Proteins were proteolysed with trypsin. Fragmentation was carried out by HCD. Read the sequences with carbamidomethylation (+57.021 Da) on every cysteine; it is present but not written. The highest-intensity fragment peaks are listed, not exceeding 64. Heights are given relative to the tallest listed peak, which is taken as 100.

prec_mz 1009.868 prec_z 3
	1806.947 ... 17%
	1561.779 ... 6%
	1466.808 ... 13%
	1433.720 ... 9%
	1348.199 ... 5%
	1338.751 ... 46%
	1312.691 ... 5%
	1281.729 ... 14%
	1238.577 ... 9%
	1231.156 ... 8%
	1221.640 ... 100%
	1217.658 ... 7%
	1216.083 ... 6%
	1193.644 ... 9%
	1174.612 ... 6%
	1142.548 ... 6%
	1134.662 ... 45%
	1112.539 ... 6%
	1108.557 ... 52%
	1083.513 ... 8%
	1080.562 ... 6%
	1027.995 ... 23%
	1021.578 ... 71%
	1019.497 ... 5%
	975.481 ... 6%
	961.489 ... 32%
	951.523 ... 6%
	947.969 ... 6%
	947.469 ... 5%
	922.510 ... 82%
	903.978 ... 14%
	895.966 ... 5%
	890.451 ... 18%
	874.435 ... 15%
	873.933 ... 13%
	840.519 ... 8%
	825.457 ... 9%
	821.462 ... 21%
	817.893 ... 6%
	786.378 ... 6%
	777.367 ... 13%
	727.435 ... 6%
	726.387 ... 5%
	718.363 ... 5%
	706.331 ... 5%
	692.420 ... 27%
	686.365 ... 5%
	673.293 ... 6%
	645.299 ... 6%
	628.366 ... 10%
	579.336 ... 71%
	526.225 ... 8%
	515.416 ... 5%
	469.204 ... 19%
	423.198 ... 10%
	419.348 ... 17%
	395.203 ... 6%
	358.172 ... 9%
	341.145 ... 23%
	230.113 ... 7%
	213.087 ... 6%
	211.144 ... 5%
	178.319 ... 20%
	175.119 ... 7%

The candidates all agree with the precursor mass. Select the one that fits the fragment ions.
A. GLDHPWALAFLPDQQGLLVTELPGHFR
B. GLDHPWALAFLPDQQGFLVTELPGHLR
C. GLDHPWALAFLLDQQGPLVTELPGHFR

Answer: B (GLDHPWALAFLPDQQGFLVTELPGHLR). How many b and y ions match? 16 for A, 23 for B and 10 for C.

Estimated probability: 99%
Fragment annotation: 175.119 = y1, 211.144 = int(LP), 213.087 = int(PD), 341.145 = int(PDQ), 395.203 = a4, 423.198 = b4, 469.204 = int(PDQQ), 526.225 = int(PDQQG), 579.336 = y5, 673.293 = int(PDQQGF), 686.365 = int(PWALAF), 692.420 = y6, 706.331 = b6, 777.367 = b7, 821.462 = y7, 873.933 = b16^2, 874.435 = b16^2 isotope, 890.451 = b8, 903.978 = y16^2, 922.510 = y8, 947.469 = b17^2, 947.969 = b17^2 isotope, 951.523 = y17-18^2, 961.489 = b9, 1021.578 = y9, 1080.562 = a10, 1108.557 = b10, 1134.662 = y10, 1193.644 = a11, 1221.640 = b11, 1281.729 = y11, 1338.751 = y12, 1433.720 = b13, 1466.808 = y13, 1561.779 = b14, 1806.947 = y16